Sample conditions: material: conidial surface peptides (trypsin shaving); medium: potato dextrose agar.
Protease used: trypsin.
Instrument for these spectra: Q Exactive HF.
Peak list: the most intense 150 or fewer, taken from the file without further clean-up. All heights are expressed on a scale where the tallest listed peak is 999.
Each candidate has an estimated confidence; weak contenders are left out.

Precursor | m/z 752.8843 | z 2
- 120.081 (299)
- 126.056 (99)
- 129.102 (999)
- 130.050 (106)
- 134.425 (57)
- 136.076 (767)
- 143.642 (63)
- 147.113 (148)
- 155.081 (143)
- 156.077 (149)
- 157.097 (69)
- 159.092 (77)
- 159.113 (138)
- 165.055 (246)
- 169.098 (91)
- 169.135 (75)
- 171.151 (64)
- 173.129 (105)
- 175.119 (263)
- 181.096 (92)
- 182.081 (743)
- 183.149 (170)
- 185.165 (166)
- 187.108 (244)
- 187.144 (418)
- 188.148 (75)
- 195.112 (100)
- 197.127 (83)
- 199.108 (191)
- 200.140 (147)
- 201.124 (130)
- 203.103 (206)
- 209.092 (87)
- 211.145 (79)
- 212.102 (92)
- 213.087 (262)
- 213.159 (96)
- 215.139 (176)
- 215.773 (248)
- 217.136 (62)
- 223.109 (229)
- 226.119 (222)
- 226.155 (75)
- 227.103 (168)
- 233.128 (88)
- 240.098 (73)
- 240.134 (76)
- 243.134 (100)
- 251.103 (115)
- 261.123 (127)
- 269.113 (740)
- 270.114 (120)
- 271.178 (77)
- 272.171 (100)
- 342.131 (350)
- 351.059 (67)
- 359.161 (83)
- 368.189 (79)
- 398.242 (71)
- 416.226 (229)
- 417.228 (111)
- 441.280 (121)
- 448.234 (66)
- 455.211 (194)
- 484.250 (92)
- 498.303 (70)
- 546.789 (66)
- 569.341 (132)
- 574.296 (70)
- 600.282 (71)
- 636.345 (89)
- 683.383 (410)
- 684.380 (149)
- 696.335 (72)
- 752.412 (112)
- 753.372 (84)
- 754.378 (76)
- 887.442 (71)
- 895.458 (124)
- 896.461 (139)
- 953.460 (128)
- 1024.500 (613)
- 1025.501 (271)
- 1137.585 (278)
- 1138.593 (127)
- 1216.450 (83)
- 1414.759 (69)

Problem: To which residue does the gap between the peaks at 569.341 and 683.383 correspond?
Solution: With a residue mass of 114.043, asparagine (N) matches the gap of 114.042.

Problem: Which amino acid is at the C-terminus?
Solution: Y = tyrosine.

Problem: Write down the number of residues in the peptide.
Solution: Its length is 15 residues.

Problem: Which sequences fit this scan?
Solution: AKAGLGANPDEIVSY [secure, 99%]

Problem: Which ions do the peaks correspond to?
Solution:
136.076,imm(Y)
182.081,y1
200.140,b2
251.103,y2-H2O
269.113,y2
270.114,y2 M+1
271.178,b3
342.131,internal PDE
368.189,y3
441.280,b5
448.234,b10^2
455.211,internal PDEI
498.303,b6
569.341,b7
683.383,b8
684.380,b8 M+1
895.458,b10
896.461,b10 M+1
1024.500,b11
1025.501,b11 M+1
1137.585,b12
1138.593,b12 M+1

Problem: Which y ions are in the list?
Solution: y1, y2 and y3.